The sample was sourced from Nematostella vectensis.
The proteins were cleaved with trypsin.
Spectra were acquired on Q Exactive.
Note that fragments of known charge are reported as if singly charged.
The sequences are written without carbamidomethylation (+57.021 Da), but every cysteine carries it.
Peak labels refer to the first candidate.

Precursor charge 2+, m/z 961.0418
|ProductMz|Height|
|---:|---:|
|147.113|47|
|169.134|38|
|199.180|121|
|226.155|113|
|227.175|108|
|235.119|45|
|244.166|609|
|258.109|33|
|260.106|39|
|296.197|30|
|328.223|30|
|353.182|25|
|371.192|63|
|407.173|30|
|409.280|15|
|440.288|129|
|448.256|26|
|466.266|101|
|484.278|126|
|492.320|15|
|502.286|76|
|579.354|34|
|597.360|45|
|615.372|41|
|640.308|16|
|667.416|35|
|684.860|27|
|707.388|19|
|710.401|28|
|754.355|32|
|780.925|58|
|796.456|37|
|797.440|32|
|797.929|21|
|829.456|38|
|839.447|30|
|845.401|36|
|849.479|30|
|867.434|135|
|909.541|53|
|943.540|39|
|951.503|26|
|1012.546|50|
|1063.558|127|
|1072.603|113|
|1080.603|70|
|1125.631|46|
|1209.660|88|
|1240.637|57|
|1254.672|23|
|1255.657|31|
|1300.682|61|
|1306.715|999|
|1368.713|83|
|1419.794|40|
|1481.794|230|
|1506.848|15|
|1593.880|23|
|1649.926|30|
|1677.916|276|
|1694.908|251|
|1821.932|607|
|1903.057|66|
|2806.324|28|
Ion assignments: 147.11 y1 +K, 244.17 y2 +P, 440.29 y4 +PV, 667.42 y6 +NL, 796.46 y7 +E, 909.54 y8 +L, 1072.60 y9 +Y, 1209.66 y10 +H, 1306.72 y11 +P, 1419.79 y12 +L, 710.40 y12^2+, 1506.85 y13 +S, 1593.88 y14 +S, 797.44 y14^2+, 1694.91 y15 +T, 227.18 b2 +LI, 328.22 b3 +T, 502.29 b5 +SS, 615.37 b6 +L, 849.48 b8 +PH, 1012.55 b9 +Y, 1125.63 b10 +L, 1254.67 b11 +E, 1368.71 b12 +N, 684.86 b12^2+, 1481.79 b13 +L, 1677.92 b15 +PV, 226.16 y2-H2O, 839.45 y15-NH3^2+, 484.28 b5-H2O, 597.36 b6-H2O, 780.93 b14-H2O^2+, 199.18 a2, 1649.93 a15, 235.12 internal-PH, 640.31 internal-PHYLE, 754.36 internal-PHYLEN
Top candidate: LITSSLPHYLENLPVPK, 0.99
Modified residues: none
Chemical formula: C90H145N21O25
Matched intensity: 70%
Bond coverage: 14 of 16
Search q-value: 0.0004
Protein: Iron sulphur domain-containing protein (NEMVEDRAFT_v1g100297, A7S115)
Position in protein: 7-23
Observed mass: 1920.069 Da
Order taken from the database: P14-V15